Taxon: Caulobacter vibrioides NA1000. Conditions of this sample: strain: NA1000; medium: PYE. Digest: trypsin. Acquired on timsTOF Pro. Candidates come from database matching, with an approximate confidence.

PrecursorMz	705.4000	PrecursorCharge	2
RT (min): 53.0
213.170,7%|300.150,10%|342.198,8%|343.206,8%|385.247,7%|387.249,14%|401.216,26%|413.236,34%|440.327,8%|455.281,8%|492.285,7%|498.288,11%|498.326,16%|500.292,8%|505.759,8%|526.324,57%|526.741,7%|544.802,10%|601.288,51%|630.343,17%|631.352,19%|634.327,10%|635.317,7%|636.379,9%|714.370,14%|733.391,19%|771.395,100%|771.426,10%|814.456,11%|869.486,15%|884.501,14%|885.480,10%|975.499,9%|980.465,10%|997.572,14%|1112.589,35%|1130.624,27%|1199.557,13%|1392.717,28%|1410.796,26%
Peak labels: 342.198 [int LDL] | 401.216 [y3+] | 413.236 [b4+] | 455.281 [int LDLL] | 498.326 [a5+] | 526.324 [b5+] | 601.288 [y5+] | 714.370 [y6+] | 771.395 [y7+] | 884.501 [y8+] | 997.572 [y9+] | 1112.589 [y10+]
Best match: LALDLLGIEAPER
Confidence: secure, 99%
Elemental formula: C63H108N16O20; Theoretical neutral mass: 1408.7926 Da; Error: -5.1 ppm; Explained intensity: 52%; Cleavages seen: 7 of 12; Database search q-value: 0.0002; Source protein: Arginine--tRNA ligase (argS, B8H4W0); Position in protein: 587-599; Species: Caulobacter vibrioides; Neutral mass: 1408.785 Da; Termini: one end was not made by the enzyme